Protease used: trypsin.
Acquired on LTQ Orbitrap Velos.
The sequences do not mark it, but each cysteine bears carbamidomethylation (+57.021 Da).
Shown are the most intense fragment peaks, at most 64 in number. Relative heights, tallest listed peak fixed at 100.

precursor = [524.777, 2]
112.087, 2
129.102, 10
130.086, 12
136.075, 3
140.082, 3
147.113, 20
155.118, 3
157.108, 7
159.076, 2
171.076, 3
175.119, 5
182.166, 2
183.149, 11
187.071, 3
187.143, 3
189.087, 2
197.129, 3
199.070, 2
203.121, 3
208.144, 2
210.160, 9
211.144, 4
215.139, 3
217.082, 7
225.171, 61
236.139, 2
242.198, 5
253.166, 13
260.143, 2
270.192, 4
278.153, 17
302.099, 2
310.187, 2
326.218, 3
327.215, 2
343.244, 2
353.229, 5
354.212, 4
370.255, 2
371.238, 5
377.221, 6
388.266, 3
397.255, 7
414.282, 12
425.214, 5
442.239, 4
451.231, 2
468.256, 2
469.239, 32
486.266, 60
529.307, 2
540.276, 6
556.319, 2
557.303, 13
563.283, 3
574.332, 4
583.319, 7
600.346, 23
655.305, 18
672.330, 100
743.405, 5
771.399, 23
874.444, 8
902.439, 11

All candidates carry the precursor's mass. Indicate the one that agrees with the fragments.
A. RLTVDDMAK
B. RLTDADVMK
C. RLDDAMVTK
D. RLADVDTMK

Option: B; peptide: RLTDADVMK.

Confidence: 99%
Explained peaks:
mz,ion
672.330,b6+
486.266,b4+
469.239,b4-NH3+
771.399,b7+
147.113,y1+
655.305,b6-NH3+
278.153,y2+
557.303,b5+
253.166,b2-NH3+
130.086,y1-NH3+
902.439,b8+
129.102,y1-H2O+
874.444,a8+
217.082,int. TD
540.276,b5-NH3+
377.221,y3+
371.238,b3+
242.198,a2+
353.229,b3-H2O+
743.405,a7+
354.212,b3-NH3+
270.192,b2+
563.283,y5+
187.071,int. DA
215.139,int. LT
187.143,int. LT-CO
197.129,int. LT-H2O
468.256,b4-H2O+
159.076,int. DA-CO
302.099,int. DAD
189.087,int. TD-CO
199.070,int. TD-H2O
343.244,a3+
112.087,immonium R-NH3
529.307,a5+
260.143,y2-H2O+